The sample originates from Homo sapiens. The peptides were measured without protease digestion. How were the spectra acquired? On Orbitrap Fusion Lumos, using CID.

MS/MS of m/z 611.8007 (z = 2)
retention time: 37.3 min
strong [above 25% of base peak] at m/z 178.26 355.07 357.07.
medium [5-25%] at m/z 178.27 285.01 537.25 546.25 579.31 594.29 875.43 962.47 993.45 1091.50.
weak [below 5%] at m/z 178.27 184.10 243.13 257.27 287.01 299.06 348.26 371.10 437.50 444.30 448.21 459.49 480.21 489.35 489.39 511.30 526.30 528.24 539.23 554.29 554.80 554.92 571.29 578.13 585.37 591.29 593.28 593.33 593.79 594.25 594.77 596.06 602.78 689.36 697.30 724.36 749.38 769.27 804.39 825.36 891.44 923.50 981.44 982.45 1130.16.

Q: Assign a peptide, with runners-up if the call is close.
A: KTPAQYDASEL (firm)

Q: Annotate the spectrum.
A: y2-H2O = 243.13, b5 = 526.30, b10-H2O++ = 537.25, b10++ = 546.25, b6 = 689.36, y6 = 697.30, b7 = 804.39, y7 = 825.36, b8 = 875.43, y9 = 993.45, b10 = 1091.50

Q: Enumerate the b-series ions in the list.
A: b5, b6, b7, b8 and b10.

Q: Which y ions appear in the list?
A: y6, y7 and y9.